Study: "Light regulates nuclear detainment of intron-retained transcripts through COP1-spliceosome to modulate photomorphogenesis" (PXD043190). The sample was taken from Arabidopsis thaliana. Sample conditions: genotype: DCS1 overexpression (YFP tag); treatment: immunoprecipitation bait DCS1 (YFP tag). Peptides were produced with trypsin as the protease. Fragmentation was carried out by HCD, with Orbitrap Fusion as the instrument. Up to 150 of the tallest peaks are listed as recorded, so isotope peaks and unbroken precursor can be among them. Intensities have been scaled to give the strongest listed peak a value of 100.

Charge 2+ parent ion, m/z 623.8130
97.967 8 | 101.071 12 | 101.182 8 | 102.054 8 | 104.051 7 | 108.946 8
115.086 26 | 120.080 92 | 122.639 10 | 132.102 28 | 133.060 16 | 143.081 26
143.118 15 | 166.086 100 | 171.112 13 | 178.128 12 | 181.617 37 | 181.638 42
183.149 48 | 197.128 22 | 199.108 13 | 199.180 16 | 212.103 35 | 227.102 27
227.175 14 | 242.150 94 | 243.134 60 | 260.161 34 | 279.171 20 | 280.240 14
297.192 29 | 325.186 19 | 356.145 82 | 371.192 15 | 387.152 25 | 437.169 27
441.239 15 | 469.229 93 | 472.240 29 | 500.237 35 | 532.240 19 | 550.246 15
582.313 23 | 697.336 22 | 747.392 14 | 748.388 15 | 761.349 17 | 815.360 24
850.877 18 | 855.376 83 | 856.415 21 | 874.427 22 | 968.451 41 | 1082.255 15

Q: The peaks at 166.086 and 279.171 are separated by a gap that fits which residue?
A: Delta = 113.085; match: leucine or isoleucine (L/I) (residue mass 113.084).

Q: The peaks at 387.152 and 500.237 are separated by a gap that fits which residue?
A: The peaks are 113.085 apart, matching leucine or isoleucine (L/I) with residue mass 113.084.

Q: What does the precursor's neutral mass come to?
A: Subtract 1.00728 from the m/z and multiply the result by 2: 1245.611 Da.

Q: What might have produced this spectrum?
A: AAEDLPEELIF (0.99)

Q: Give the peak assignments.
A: {"166.086": "y1", "469.229": "internal LPEE", "120.080": "Imm-F", "855.376": "b8", "356.145": "internal PEE", "968.451": "b9", "500.237": "b5", "472.240": "a5", "143.081": "b2", "115.086": "a2", "387.152": "b4", "582.313": "internal PEELI", "279.171": "y2", "747.392": "y6", "102.054": "Imm-E"}

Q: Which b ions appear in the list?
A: b2, b4, b5, b8 and b9.